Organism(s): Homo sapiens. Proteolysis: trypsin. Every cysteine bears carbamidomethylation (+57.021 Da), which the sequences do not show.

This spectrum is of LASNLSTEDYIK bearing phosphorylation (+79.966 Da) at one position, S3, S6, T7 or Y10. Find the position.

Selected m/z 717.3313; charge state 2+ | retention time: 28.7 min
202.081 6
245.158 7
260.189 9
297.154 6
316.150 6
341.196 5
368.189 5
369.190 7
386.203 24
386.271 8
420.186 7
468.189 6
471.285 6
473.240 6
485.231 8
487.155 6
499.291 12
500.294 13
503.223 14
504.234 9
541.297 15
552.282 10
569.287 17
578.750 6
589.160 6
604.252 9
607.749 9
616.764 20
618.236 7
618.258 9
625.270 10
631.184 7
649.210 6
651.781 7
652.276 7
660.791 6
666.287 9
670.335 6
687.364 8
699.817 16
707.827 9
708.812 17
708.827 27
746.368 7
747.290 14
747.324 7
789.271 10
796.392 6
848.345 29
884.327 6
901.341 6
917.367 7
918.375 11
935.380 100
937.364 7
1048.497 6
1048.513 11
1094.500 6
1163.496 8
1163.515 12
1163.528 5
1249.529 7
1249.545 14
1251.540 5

The evidence from y3 at 503.223, y4 at 618.258 and y5 at 747.290 fits Y10 and not T7. A modification at Y10 accounts for y3 at 503.223, y5 at 747.290 and y6 at 848.345, whereas one at S6 does not. Putting the modification on Y10 matches b4 at 386.203, y6 at 848.345 and y7 at 935.380; putting it on S3 does not. The modified residue is Y10: LASNLSTEDY[Phospho]IK.

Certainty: 0.99
Peaks accounted for: 202.081 -> internal SN | 368.189 -> b4-H2O | 386.203 -> b4 | 468.189 -> y7²⁺ | 499.291 -> b5 | 503.223 -> y3 | 569.287 -> b6-NH3 | 616.764 -> y10-NH3²⁺ | 618.258 -> y4 | 625.270 -> y10²⁺ | 651.781 -> y11-H2O²⁺ | 652.276 -> y11-NH3²⁺ | 660.791 -> y11²⁺ | 670.335 -> b7-NH3 | 687.364 -> b7 | 708.812 -> precursor-NH3²⁺ | 747.290 -> y5 | 848.345 -> y6 | 917.367 -> y7-H2O | 935.380 -> y7 | 1249.529 -> y10